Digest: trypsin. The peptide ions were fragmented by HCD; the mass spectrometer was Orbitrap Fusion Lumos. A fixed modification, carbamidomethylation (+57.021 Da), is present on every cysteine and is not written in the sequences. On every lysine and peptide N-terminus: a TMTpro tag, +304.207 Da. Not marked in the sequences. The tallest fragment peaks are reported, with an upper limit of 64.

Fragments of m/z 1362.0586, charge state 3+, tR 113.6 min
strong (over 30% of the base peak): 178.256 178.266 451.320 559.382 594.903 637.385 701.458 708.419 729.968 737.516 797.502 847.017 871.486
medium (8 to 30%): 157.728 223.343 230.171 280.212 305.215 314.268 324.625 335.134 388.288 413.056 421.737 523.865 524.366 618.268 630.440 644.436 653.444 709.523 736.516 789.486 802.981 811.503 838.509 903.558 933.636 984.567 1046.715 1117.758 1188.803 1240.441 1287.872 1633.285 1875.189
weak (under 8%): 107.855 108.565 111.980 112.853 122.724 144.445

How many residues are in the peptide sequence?
The peptide has 30 residues.

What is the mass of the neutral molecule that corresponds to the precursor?
Mass (neutral) 4083.154 Da, computed as (m/z − 1.00728) × 3.

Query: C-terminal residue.
Residue: lysine (K).

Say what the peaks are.
whole tag = 305.22; NGY internal = 335.13; y1+ = 451.32; b4++ = 523.87; b5++ = 559.38; b6++ = 594.90; y3+ = 637.39; b7++ = 644.44; b8++ = 701.46; y4+ = 708.42; a1+ = 709.52; b9++ = 729.97; b1+ = 737.52; b10-NH3++ = 802.98; b10++ = 811.50; b11-NH3++ = 838.51; b11++ = 847.02; y5+ = 871.49; b12++ = 903.56; b3+ = 933.64; y6+ = 984.57; b4+ = 1046.72; b5+ = 1117.76; b6+ = 1188.80; b7+ = 1287.87

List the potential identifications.
KPVIAAVNGYALGGGCELAMMCDIIYAGEK
Probability: 0.99

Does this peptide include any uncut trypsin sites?
Missed sites: 0.

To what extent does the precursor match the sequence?
The calculated m/z equals 1362.0568; accordingly, the error equals +1.3 ppm.

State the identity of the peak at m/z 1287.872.
The identity of the m/z 1287.872 peak is b7+: the first 7 residues (KPVIAAV), charge 1+.

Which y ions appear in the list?
y1, y3, y4, y5 and y6.